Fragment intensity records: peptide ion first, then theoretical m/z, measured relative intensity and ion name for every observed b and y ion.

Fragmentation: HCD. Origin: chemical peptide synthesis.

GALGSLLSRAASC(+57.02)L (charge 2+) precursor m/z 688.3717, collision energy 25
129.066	3	b2
132.102	3	y1
242.150	17	b3
292.133	65	y2
299.171	14	b4
379.165	59	y3
386.203	15	b5
428.256	3	b9 2+
450.202	9	y4
463.775	8	b10 2+
499.287	34	b6
499.293	34	b11 2+
521.239	9	y5
539.290	2	y10 2+
542.809	5	b12 2+
567.800	3	y11 2+
612.372	14	b7
622.824	5	b13 2+
624.342	12	y12 2+
677.340	24	y6
699.404	5	b8
764.372	97	y7
855.505	22	b9
877.456	100	y8
926.542	21	b10
990.540	40	y9
997.579	89	b11
1077.572	33	y10
1084.611	48	b12
1134.594	53	y11
1244.642	4	b13
1247.678	3	y12

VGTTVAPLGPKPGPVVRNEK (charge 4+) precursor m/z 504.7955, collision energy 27
147.113	15	y1
157.097	22	b2
258.145	8	b3
359.193	5	b4
426.582	5	y12 3+
496.628	93	y14 3+
498.285	4	y9 2+
520.307	98	y15 3+
553.330	66	y16 3+
581.009	5	b18 3+
587.012	41	y17 3+
610.859	5	y11 2+
620.695	8	y18 3+
639.370	26	y12 2+
639.702	15	y19 3+
695.912	12	y13 2+
744.436	100	y6
744.438	100	y14 2+
779.957	59	y15 2+
829.491	20	y16 2+
880.015	8	y17 2+

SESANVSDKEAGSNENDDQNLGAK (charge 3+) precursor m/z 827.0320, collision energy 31
147.113	20	y1
217.082	100	b2
275.171	72	y3
304.114	34	b3
388.255	19	y4
489.194	14	b5
502.298	31	y5
588.262	40	b6
630.357	27	y6
745.384	37	y7
753.321	14	b15 2+
845.387	22	y16 2+
860.411	59	y8
902.901	14	y17 2+
946.417	67	y18 2+
974.454	75	y9
995.951	24	y19 2+
1052.973	38	y20 2+
1088.491	15	y21 2+
1103.496	35	y10
1118.496	14	b11
1132.007	29	y22 2+
1217.539	20	y11
1361.593	22	y13
1432.630	20	y14

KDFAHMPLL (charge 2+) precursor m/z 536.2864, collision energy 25
132.102	13	y1
244.129	6	b2
245.186	7	y2
300.150	1	b5 2+
342.239	49	y3
365.671	7	b6 2+
391.198	1	b3
414.197	18	b7 2+
462.235	11	b4
470.739	100	b8 2+
473.279	15	y4
599.294	18	b5
610.338	5	y5
681.375	3	y6
730.334	54	b6
827.387	3	b7
828.444	7	y7
940.471	8	b8
943.471	15	y8

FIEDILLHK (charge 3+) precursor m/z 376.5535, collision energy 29
147.113	23	y1
255.674	12	y4 2+
261.160	43	b2
284.172	95	y2
312.216	20	y5 2+
369.729	7	y6 2+
390.202	9	b3
397.256	100	y3
434.250	27	y7 2+
490.792	20	y8 2+
505.229	54	b4
510.340	83	y4
618.313	6	b5
623.424	26	y5
738.451	53	y6
867.493	37	y7

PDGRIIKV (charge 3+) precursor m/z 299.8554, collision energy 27
118.086	65	y1
213.087	6	b2
213.608	6	b4 2+
246.181	100	y2
270.150	7	b5 2+
326.692	8	b6 2+
343.240	9	y6 2+
359.265	27	y3
390.740	5	b7 2+
400.753	27	y7 2+
426.210	10	b4
539.294	10	b5
652.378	9	b6

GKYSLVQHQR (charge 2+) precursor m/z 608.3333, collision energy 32
175.119	20	y1
186.124	100	b2
303.178	17	y2
349.187	33	b3
390.727	4	y6 2+
436.219	5	b4
440.236	27	y3
515.775	41	y8 2+
549.303	8	b5
568.295	50	y4
667.363	51	y5
780.448	41	y6
867.480	70	y7
1030.543	75	y8

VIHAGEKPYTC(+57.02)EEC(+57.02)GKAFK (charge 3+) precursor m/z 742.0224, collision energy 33
147.113	47	y1
294.181	40	y2
350.219	100	b3
365.218	36	y3
421.256	25	b4
550.335	17	y5
564.744	15	y9 2+
628.808	13	b11 2+
710.365	27	y6
745.326	32	y12 2+
839.408	20	y7
902.406	43	y15 2+
937.924	89	y16 2+
968.451	34	y8
1006.454	44	y17 2+
1128.481	31	y9
1229.529	31	y10
1489.645	76	y12